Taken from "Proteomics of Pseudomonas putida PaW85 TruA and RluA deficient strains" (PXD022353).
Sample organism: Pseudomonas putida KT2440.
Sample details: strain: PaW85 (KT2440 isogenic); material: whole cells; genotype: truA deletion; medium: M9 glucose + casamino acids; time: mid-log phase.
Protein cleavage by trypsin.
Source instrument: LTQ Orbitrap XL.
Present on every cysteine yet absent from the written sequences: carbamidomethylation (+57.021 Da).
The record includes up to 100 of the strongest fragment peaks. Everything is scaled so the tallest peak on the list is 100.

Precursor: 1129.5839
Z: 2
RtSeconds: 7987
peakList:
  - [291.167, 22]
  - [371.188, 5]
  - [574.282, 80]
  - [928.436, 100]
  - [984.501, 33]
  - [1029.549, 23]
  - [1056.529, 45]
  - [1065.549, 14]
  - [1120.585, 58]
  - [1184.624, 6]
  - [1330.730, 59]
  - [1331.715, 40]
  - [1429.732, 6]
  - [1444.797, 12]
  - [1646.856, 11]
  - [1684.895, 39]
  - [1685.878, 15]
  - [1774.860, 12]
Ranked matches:
#1 AELGLGASDLFKKPEQPADSGK | 90%
PTMs: none; Organism: Pseudomonas putida; Observed mass: 2257.153 Da; Residues the ladder does not order: A1-E2, L3-G4, L5-A7, S8-D9, P14-Q16, P17-D19, S20-K22
Marked peaks: 291.17 [y3] | 371.19 [b4] | 574.28 [y6] | 928.44 [y9] | 984.50 [b19++] | 1029.55 [y20++] | 1056.53 [y10] | 1120.59 [p-H2O++] | 1184.62 [y11] | 1330.73 [b13] | 1331.72 [y12] | 1444.80 [y13] | 1646.86 [y15] | 1684.90 [b16]